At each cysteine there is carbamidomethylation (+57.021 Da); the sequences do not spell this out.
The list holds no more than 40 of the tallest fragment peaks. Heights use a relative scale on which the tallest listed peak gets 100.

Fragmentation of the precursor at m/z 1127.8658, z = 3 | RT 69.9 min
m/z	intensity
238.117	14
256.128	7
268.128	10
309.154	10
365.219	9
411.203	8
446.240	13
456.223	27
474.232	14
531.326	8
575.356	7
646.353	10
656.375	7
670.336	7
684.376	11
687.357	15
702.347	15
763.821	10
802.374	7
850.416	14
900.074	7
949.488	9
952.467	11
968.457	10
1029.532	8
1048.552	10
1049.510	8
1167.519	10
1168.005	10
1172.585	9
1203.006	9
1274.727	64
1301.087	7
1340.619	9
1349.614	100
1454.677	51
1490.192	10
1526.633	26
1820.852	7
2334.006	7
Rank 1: GPTFAPLPPVAPLHCAQTPYGCCQDN[+0.9840]ITAAR
Conf.: good
Chemical formula: C147H225N41O45S3; Precursor error: +0.5 ppm; Cleavages seen: 10 of 30; Protein: Agrin (AGRN, O00468); Protein's organism: Homo sapiens
Identified fragments:
m/z 238.117: b3-H2O
m/z 256.128: b3
m/z 365.219: int PPVA
m/z 446.240: a5
m/z 456.223: b5-H2O
m/z 474.232: b5
m/z 531.326: y5
m/z 575.356: int PLPPVA
m/z 646.353: y6
m/z 656.375: a7
m/z 684.376: b7
m/z 763.821: y13 2+
m/z 1167.519: y20 2+
m/z 1203.006: y21 2+
m/z 1301.087: y23 2+
m/z 1340.619: y24-H2O 2+
m/z 1349.614: y24 2+
m/z 1454.677: y26 2+
m/z 1490.192: y27 2+
m/z 1526.633: y13
m/z 2334.006: y20

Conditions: The sample was prepared from Homo sapiens. The sample: material: lung tissue; clinical group: adjacent non-malignant lung tissue; method: nanoLC-MS/MS, Q Exactive Plus, data-dependent, label-free. Cleavage enzyme: trypsin. These are HCD spectra.